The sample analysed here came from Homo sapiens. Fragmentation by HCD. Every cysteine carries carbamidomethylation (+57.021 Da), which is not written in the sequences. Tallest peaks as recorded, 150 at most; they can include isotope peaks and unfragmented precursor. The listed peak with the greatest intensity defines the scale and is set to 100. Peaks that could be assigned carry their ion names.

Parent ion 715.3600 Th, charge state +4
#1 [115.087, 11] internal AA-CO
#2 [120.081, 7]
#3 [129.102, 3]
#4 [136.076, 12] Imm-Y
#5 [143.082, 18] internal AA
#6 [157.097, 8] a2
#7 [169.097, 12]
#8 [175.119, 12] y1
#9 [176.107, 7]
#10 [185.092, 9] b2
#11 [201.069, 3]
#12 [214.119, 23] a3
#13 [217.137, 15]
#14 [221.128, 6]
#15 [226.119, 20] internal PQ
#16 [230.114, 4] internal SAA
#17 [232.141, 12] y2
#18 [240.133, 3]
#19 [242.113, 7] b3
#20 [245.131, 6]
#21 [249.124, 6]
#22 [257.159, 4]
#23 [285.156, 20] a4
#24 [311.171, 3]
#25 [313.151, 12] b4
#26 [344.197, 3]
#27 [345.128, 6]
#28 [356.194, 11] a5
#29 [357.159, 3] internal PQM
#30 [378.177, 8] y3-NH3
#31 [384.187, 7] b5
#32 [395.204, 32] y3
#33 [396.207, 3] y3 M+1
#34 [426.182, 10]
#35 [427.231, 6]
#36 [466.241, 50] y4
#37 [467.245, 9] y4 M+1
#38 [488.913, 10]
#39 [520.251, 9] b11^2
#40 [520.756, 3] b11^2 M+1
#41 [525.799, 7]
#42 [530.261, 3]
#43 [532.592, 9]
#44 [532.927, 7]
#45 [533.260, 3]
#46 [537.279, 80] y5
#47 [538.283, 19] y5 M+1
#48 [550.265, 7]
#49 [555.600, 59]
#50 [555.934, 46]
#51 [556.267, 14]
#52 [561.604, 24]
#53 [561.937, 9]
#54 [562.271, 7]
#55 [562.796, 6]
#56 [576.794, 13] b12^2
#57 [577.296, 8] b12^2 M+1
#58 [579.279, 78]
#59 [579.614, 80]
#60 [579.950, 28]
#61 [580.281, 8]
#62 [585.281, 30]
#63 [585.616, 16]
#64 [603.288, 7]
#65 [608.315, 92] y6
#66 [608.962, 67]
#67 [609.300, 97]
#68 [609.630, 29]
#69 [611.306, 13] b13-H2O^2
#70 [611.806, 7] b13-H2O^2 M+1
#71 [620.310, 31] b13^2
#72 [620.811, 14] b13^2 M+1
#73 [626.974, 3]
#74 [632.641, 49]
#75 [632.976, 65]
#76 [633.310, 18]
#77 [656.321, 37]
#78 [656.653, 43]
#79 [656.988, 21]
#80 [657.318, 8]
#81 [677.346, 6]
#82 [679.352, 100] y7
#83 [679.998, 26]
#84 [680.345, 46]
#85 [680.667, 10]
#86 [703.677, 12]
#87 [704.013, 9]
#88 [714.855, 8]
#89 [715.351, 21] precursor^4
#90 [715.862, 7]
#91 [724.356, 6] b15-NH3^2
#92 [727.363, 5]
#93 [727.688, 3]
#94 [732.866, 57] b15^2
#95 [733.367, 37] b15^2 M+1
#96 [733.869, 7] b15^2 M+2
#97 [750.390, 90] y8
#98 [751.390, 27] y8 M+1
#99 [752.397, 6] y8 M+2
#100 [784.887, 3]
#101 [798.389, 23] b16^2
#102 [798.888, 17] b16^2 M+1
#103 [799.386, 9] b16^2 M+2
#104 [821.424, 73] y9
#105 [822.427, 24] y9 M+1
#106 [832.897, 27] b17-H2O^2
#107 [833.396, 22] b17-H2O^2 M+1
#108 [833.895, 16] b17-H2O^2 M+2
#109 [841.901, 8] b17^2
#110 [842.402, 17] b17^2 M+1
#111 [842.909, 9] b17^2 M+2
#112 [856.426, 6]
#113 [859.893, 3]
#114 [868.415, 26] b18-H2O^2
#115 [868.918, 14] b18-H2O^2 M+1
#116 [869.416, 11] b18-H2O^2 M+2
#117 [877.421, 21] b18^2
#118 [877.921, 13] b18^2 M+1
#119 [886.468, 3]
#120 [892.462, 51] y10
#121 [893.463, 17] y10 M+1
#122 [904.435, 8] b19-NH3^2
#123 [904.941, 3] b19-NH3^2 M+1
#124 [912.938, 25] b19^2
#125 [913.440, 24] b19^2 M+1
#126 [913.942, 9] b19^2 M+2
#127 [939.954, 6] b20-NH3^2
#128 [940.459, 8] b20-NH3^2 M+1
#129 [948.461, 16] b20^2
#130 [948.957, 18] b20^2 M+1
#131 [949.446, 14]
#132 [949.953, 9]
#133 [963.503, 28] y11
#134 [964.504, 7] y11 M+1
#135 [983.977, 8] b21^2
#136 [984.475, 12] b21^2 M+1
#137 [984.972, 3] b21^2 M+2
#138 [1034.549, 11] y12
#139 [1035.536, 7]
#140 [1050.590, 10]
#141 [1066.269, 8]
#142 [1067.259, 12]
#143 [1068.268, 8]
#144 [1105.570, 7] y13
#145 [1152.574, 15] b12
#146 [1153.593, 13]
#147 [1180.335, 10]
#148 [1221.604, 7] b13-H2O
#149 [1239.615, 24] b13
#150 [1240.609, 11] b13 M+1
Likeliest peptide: SPGAAYAGLHNISPQMSAAAAAAAAAAAYGR
Est. probability: 90%
Modified residues: none | Chemical formula: C123H192N38O39S | Precursor mass error: +6.3 ppm | Explained intensity: 56% | Bonds covered: 23 of 30 | Species: Homo sapiens | Precursor neutral mass: 2857.411 Da | Order not fixed by the main ion series: S1-P2, Y6-N11, P14-Q15